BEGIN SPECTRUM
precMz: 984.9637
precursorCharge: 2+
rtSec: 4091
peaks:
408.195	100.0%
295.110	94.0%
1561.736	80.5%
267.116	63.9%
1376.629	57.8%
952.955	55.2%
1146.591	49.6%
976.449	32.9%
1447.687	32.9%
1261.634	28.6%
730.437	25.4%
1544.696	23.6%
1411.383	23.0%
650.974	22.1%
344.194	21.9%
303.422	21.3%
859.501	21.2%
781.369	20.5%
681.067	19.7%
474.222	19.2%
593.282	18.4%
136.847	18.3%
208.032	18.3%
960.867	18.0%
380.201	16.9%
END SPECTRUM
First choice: M[+15.9949]FINADDGTEENVEKLK, probability 99%
Chemical formula: C83H133N21O32S
Monoisotopic mass: 1967.9146 Da
Explained intensity: 76%
Bonds covered: 8 of 16
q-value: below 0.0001
Species: Bacillus atrophaeus
Measured neutral mass: 1967.913 Da
Order not shown by the fragments: M1-F2, G8-E10, N12-K17
Annotation: y6+ (730.44) | y7+ +E (859.50) | y10+ +GTE (1146.59) | y11+ +D (1261.63) | y12+ +D (1376.63) | y13+ +A (1447.69) | y14+ +N (1561.74) | y14++ (781.37) | b2+ +M[+15.9949]F (295.11) | b3+ +I (408.20) | b5+ +NA (593.28) | y14-NH3+ (1544.70) | b3-CH4SO+ (344.19) | a2+ (267.12) | a3+ (380.20) | precursor-NH3++ (976.45)

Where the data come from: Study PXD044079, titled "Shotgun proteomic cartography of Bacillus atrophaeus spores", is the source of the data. The biological material was derived from Bacillus atrophaeus ATCC 9372. Digested with trypsin. The instrument used was Q Exactive HF.